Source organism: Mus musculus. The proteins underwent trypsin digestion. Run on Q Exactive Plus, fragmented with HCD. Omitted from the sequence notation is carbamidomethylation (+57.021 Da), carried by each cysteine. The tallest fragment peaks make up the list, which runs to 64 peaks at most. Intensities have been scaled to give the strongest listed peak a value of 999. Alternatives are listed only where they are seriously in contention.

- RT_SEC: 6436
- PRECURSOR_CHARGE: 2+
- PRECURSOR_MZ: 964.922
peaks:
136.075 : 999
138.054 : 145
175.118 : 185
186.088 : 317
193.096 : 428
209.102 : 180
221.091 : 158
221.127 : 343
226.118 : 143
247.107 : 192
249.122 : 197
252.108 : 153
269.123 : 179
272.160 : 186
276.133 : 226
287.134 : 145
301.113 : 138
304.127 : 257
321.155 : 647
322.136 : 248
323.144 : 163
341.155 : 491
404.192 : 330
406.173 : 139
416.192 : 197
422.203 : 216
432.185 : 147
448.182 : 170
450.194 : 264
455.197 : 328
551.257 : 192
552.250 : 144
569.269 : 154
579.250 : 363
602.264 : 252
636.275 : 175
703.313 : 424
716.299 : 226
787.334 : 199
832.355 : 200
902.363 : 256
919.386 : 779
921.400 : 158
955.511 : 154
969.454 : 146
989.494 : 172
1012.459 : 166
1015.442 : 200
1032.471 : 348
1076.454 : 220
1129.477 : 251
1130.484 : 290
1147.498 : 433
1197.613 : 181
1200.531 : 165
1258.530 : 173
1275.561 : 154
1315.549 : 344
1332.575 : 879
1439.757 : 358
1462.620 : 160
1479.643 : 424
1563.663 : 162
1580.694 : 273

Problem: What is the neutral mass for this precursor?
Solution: Neutral mass = 2 × (m/z − 1.00728) = 1927.829 Da.

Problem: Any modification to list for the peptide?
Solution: No.

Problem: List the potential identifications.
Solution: GAGYTFGQDISETFNHAN
Estimated probability: 0.99

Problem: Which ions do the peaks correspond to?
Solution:
136.075  immonium Y
1332.575  y12
919.386  y8
341.155  y3
1147.498  y10
193.096  int(GY-CO)
703.313  y6
1479.643  y13
579.250  b6-H2O
1032.471  y9
1315.549  y12-NH3
221.127  int(TF-CO)
455.197  y4
186.088  b3
1130.484  y10-H2O isotope
1580.694  y14
450.194  b5
304.127  int(GYT-H2O)
902.363  y8-NH3
602.264  y5
1129.477  y10-H2O
322.136  int(GYT)
422.203  a5
832.355  y7
1015.442  y9-NH3
249.122  int(TF)
209.102  int(HA)
636.275  b7-H2O
1258.530  y11-NH3
448.182  int(FGQD)
323.144  y3-H2O
1563.663  y14-NH3
1462.620  y13-NH3
221.091  int(GY)
1275.561  y11
252.108  int(NH)
432.185  b5-H2O
301.113  int(GQD)

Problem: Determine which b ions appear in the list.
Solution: b3 and b5.